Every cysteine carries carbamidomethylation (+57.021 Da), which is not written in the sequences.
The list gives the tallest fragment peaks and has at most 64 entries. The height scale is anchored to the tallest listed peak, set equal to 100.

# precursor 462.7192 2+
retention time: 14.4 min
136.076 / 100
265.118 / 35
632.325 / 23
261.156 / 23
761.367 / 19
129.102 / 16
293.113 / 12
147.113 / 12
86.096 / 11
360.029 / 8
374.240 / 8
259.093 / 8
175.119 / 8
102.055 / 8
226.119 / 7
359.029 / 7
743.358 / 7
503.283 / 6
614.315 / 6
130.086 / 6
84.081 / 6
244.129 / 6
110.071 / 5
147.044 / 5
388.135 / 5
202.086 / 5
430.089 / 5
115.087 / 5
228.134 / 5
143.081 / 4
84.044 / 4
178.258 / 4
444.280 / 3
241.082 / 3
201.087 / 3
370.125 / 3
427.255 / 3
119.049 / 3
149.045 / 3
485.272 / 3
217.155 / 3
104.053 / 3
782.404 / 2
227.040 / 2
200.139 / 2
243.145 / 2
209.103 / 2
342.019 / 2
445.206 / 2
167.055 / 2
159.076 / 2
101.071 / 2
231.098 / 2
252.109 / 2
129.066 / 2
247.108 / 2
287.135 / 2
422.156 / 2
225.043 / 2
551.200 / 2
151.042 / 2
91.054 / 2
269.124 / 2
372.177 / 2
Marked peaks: 147.113 (y1 +K); 261.156 (y2 +N); 374.240 (y3 +I); 503.283 (y4 +E); 632.325 (y5 +E); 761.367 (y6 +E); 293.113 (b2 +YE); 422.156 (b3 +E); 551.200 (b4 +E); 129.102 (y1-H2O); 130.086 (y1-NH3); 243.145 (y2-H2O); 244.129 (y2-NH3); 485.272 (y4-H2O); 614.315 (y5-H2O); 743.358 (y6-H2O); 265.118 (a2); 200.139 (internal-IN-CO); 228.134 (internal-IN); 231.098 (internal-EE-CO); 241.082 (internal-EE-H2O); 259.093 (internal-EE); 370.125 (internal-EEE-H2O); 372.177 (internal-EEI); 388.135 (internal-EEE); 84.044 (imm E-H2O); 84.081 (imm K-NH3); 86.096 (imm L/I); 102.055 (imm E); 136.076 (imm Y)
Peptide: YEEEINK
Estimated probability: 99%
Elemental formula: C40H61N9O16 | Theoretical neutral mass: 923.4236 Da | Bonds covered: 6 of 6 | Observed mass: 923.424 Da | Residues the ladder does not order: none

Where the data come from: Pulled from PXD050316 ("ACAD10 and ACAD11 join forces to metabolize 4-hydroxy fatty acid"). Sample source (organism): Homo sapiens. The sample: material: cell lysate affinity pull-down; extract: anti-HA pull-down. Digestion: trypsin. MS2 spectra: HCD, acquired on Orbitrap Fusion Lumos.